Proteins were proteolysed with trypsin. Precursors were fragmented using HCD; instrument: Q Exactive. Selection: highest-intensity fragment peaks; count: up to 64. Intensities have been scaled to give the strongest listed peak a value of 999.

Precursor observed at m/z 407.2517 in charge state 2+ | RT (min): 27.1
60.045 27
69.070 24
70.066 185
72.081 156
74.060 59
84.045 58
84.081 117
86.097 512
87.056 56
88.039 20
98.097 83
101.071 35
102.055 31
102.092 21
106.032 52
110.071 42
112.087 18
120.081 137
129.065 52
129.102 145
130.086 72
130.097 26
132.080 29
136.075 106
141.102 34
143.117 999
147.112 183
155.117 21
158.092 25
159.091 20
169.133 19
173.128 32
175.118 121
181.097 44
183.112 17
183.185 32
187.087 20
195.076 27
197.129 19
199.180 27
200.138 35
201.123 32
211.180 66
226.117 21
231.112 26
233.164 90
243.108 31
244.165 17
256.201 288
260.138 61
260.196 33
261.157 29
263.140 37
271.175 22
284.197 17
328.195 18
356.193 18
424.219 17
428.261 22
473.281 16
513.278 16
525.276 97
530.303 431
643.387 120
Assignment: [+57.0215]-LLGANIR (85%)
Chemical formula: C35H64N12O10
Monoisotopic mass: 812.4868 Da
Intensity explained: 53%
Cleavages seen: 4 of 6
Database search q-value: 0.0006
Precursor neutral mass: 812.489 Da
Order not fixed by the main ion series: A4-I6
Explained peaks: 86.10 = imm(L/I); 87.06 = imm(N); 101.07 = internal GA-CO; 112.09 = imm(R-NH3); 129.07 = internal GA; 143.12 = a1; 158.09 = y1-NH3; 175.12 = y1; 243.11 = internal GAN; 256.20 = a2; 271.18 = y2-NH3; 284.20 = b2; 356.19 = internal LGAN; 473.28 = y4; 513.28 = y5-NH3; 530.30 = y5; 643.39 = y6